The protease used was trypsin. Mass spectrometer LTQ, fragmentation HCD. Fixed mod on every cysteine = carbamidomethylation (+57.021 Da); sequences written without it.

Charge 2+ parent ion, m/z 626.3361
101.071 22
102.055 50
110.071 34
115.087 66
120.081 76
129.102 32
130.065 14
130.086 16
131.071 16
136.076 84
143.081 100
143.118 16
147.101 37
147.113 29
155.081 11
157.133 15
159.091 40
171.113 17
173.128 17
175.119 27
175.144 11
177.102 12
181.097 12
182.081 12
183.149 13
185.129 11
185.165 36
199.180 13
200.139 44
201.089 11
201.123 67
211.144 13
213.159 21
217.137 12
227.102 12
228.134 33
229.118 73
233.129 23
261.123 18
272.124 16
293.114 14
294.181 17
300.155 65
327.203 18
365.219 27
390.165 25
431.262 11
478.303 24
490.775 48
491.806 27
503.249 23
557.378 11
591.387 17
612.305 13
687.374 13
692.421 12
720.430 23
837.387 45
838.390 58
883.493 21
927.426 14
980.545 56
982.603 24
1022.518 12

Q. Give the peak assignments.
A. 102.06 (immonium E) | 115.09 (a2) | 120.08 (immonium F) | 129.10 (y1-H2O) | 130.09 (y1-NH3) | 136.08 (immonium Y) | 143.08 (b2) | 147.11 (y1) | 272.12 (b3) | 294.18 (y2) | 365.22 (y3) | 390.17 (int(EPY)) | 478.30 (y4) | 490.78 (y8^2) | 503.25 (int(PYEI)) | 591.39 (y5) | 687.37 (int(PYEIIA)) | 720.43 (y6) | 883.49 (y7) | 980.55 (y8)

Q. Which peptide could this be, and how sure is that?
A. AAEPYEIIAFK (99%)

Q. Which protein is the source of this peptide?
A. (thale cress) hypothetical protein (AT9943_LOCUS8299, A0A7G2EEZ1), residues 170 to 180 (not unique: other genes encoding it, 2).

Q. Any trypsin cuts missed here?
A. There are none.

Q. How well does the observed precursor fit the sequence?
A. The theoretical m/z is 626.3346, which gives an error of +2.4 ppm.

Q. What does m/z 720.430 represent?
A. The peak at m/z 720.430 belongs to y6, i.e. the last 6 residues (EIIAFK), charge 1+.